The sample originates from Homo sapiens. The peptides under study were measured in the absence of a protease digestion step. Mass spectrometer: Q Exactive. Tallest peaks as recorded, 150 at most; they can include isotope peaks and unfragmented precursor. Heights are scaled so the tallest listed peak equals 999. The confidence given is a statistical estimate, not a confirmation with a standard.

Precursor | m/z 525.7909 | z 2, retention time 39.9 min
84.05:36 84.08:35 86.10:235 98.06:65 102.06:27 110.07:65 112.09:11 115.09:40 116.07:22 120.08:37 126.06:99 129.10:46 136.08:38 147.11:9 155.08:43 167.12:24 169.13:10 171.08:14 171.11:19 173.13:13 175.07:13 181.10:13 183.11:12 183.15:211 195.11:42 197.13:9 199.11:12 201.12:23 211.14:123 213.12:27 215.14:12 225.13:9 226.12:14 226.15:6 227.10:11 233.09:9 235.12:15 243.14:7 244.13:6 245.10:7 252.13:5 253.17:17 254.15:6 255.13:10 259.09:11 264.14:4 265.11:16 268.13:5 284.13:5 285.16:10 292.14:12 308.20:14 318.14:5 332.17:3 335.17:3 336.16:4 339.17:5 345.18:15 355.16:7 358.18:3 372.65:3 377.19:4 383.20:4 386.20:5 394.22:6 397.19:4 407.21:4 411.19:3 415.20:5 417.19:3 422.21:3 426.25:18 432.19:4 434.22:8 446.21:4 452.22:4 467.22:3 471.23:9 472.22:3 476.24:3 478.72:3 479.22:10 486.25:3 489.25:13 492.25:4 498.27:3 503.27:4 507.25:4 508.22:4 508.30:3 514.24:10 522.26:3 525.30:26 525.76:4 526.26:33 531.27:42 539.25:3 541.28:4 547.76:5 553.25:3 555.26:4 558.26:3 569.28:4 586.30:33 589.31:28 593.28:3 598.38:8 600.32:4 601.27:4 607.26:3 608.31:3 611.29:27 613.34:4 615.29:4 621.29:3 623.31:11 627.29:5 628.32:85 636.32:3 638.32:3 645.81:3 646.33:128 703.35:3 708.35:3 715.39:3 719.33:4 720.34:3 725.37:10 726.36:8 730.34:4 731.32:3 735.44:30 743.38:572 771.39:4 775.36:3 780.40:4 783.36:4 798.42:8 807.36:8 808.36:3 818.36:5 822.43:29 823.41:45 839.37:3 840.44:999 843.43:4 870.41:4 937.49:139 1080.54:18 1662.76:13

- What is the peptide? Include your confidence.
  {"LPPPGYGRPP": "almost certain, 99%"}

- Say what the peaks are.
  y8 (840.44); y7 (743.38); L/I immonium (86.10); a2 (183.15); y9 (937.49); y6 (646.33); b2 (211.14); internal-PPGYGR (628.32); y1-H2O (98.06); y8-NH3 (823.41); internal-PG (155.08); internal-PGYGR (531.27); y2-H2O (195.11); Y immonium (136.08); y5 (589.31); y2 (213.12); y1 (116.07); y4 (426.25); b3 (308.20); R-NH3 immonium (112.09); y7-NH3 (726.36); internal-GYGR (434.22); internal-PPGY (415.20); internal-PGY (318.14); internal-PPG (252.13); internal-YGR (377.19)

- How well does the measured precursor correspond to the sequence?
  theoretical_mz=525.7902; error=+1.4 ppm.